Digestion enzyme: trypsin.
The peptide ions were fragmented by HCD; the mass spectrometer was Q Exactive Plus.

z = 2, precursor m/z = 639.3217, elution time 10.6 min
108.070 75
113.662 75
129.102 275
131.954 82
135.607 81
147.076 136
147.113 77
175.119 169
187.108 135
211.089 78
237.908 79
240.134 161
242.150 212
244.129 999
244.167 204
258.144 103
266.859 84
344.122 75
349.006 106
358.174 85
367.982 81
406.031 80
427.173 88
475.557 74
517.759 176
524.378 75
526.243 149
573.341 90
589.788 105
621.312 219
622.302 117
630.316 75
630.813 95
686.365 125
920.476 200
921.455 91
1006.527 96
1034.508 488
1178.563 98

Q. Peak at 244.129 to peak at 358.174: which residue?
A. The match is asparagine (N): gap 114.045, residue mass 114.043.

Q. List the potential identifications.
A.
* VSAANSRPHNPQ 99%

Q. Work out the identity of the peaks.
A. y1 (147.076); b2 (187.108); b3-H2O (240.134); y2 (244.129); b3 (258.144); y3 (358.174); b10++ (517.759); y11++ (589.788); parent-H2O++ (630.316); parent-NH3++ (630.813); b7 (686.365); b9 (920.476); b10 (1034.508); y11 (1178.563)

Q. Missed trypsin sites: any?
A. No missed cleavages.

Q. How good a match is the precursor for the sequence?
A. The error is +1.3 ppm relative to the theoretical m/z of 639.3209.

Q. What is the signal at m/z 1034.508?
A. At m/z 1034.508: b10, corresponding to the first 10 residues (VSAANSRPHN), charge 1+.